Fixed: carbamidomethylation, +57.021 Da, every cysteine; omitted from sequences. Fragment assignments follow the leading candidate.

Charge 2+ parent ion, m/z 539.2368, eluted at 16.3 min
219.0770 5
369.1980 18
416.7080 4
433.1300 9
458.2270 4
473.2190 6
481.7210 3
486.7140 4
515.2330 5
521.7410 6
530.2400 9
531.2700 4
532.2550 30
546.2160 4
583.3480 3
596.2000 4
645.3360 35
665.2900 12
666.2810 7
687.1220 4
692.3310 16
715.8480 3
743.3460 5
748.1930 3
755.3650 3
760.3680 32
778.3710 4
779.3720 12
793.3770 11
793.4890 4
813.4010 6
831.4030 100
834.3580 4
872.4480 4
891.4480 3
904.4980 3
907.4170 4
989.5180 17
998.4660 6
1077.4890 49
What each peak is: {"y3": 369.1980, "y4": 532.2550, "y5": 645.3360, "y6": 760.3680, "y7": 831.4030, "y8++": 481.7210, "b4": 433.1300, "b5": 546.2160, "y4-NH3": 515.2330, "y6-NH3": 743.3460, "y7-H2O": 813.4010, "y8-NH3++": 473.2190, "a2": 219.0770, "precursor-H2O++": 530.2400}
Candidates, best first:
1. DMADLYGHR (0.99)
Mods: none
Matched intensity: 58%
Cleavages seen: 6 of 8
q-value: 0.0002
Protein's organism: Periconia digitata
Observed mass: 1076.459 Da
Residues the ladder does not order: G7-R9

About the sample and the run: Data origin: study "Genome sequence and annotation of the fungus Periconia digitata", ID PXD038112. The sample analysed here came from Periconia digitata. Experimental condition: strain: Y3 (CNCM I-4278); material: mycelium. Peptides were generated by digestion with trypsin. For these measurements the instrument was timsTOF Pro.